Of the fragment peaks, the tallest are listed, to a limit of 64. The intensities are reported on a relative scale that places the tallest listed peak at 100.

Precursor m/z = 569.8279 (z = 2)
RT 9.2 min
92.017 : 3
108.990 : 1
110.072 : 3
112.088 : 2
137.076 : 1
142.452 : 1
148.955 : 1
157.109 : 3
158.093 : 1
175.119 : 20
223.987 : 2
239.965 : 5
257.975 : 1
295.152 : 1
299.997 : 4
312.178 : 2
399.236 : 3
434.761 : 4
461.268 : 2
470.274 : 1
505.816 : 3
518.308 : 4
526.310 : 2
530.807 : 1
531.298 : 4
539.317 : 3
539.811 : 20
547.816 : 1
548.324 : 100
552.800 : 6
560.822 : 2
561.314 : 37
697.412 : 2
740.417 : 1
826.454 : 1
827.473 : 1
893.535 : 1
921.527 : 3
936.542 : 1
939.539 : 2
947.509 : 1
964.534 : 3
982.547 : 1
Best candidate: [+43.0058]-RIEKGVTHR, 0.65; alternatively RIEK[+43.0058]GVTHR, 0.15
Too few site-determining ions to place the modification firmly.
Peak labels (first sequence):
| m/z | ion |
|---|---|
| 175.119 | y1 |
| 312.178 | y2 |
| 697.412 | y6 |
| 826.454 | y7 |
| 939.539 | y8 |
| 470.274 | y8(2+) |
| 827.473 | b7 |
| 964.534 | b8 |
| 157.109 | y1-H2O |
| 158.093 | y1-NH3 |
| 295.152 | y2-NH3 |
| 921.527 | y8-H2O |
| 461.268 | y8-H2O(2+) |
| 947.509 | b8-NH3 |
| 936.542 | a8 |
| 560.822 | precursor-H2O(2+) |
| 561.314 | precursor-NH3(2+) |
| 110.072 | imm H |
| 112.088 | imm R-NH3 |

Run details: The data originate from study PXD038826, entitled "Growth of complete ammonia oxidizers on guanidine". Taxonomy: Candidatus Nitrospira inopinata. enzyme=trypsin. Tandem mass spectra were obtained on Q Exactive HF by means of HCD fragmentation.